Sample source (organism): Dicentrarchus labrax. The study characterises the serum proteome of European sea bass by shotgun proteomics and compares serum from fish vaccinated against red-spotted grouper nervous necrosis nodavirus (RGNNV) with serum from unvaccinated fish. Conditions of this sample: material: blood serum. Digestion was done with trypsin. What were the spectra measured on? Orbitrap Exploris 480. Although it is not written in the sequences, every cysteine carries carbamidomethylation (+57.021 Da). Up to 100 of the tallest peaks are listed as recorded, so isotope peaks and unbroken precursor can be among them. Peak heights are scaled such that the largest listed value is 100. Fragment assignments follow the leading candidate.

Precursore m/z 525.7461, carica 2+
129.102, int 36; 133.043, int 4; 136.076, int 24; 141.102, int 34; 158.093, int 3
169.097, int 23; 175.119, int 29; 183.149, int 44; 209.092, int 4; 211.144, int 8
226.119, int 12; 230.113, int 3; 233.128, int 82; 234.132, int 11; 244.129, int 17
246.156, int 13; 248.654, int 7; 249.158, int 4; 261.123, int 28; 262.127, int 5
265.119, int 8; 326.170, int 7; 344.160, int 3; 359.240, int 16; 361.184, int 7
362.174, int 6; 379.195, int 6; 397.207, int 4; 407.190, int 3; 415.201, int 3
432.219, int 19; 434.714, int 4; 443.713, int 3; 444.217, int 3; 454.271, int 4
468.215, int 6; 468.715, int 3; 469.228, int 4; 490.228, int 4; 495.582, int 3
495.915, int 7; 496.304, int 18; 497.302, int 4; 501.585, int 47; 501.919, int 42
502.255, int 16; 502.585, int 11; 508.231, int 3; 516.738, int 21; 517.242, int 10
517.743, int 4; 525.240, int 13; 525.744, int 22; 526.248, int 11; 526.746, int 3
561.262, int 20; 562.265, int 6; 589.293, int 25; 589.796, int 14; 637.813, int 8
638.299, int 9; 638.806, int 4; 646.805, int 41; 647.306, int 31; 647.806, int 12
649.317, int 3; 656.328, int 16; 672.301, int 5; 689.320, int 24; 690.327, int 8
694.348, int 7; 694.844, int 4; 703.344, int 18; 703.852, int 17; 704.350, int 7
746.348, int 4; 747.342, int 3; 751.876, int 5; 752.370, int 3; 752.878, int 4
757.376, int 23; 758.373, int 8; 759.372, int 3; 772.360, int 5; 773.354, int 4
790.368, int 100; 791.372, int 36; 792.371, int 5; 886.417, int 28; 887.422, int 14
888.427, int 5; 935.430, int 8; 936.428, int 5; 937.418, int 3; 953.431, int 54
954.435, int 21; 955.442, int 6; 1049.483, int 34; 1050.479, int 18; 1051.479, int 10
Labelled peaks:
  175.119 y1
  361.184 y3
  432.219 y4
  561.262 y5
  689.320 y6
  790.368 y7
  953.431 y8
  261.123 b2
  362.174 b3
  490.228 b4
  158.093 y1-NH3
  772.360 y7-H2O
  468.215 y8-H2O²⁺
  344.160 b3-H2O
  672.301 b6-H2O
  233.128 a2
  516.738 precursor-H2O²⁺
  525.744 precursor²⁺
  1050.479 precursor
  230.113 internal TQ
  265.119 internal YT
  136.076 Y immonium
  234.132 a2 iso1
  262.127 b2 iso1
  468.715 y8-H2O²⁺ iso1
  517.242 precursor-H2O²⁺ iso1
  517.743 precursor-H2O²⁺ iso2
  526.248 precursor²⁺ iso1
  526.746 precursor²⁺ iso2
  562.265 y5 iso1
  690.327 y6 iso1
  791.372 y7 iso1
  792.371 y7 iso2
  954.435 y8 iso1
  955.442 y8 iso2
  1051.479 precursor iso1
Candidate: PYTQEAGER
Confidence: very high
Modifications: none | Monoisotopic mass: 1049.4778 Da | Mass error: -0.1 ppm | Matched intensity: 44% | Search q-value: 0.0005 | Protein's organism: Dicentrarchus labrax | Observed mass: 1049.478 Da | Stretches of unproven order: G7-E8